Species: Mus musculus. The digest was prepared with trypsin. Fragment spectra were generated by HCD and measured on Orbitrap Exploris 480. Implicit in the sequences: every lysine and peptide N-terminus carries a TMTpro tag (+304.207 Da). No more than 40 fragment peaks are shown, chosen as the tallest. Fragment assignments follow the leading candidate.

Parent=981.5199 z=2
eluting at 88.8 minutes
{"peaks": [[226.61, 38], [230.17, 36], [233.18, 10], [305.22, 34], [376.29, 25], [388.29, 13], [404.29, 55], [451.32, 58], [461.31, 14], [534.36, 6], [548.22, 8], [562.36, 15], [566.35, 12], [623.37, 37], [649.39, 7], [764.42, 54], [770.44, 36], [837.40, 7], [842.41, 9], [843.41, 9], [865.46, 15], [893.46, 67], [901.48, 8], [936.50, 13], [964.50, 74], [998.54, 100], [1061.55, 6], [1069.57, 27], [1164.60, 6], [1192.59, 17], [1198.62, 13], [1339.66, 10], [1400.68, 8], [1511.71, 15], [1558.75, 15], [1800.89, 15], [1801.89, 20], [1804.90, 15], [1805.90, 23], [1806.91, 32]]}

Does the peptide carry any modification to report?
Modifications to report: none.

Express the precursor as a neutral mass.
1961.025 Da, found by subtracting 1.00728 from the m/z and multiplying the difference by 2.

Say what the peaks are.
451.32 y1
566.35 y2
623.37 y3
770.44 y4
901.48 y5
998.54 y6
1069.57 y7
1198.62 y8
1400.68 y10
1558.75 y12
404.29 b1
461.31 b2
562.36 b3
649.39 b4
764.42 b5
893.46 b6
964.50 b7
1061.55 b8
1192.59 b9
1339.66 b10
1511.71 b12
376.29 a1
534.36 a3
865.46 a6
936.50 a7
1164.60 a9
548.22 internal PMFGD
305.22 intact tag

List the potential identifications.
1) VGTSDEAPMFGDK (near certain)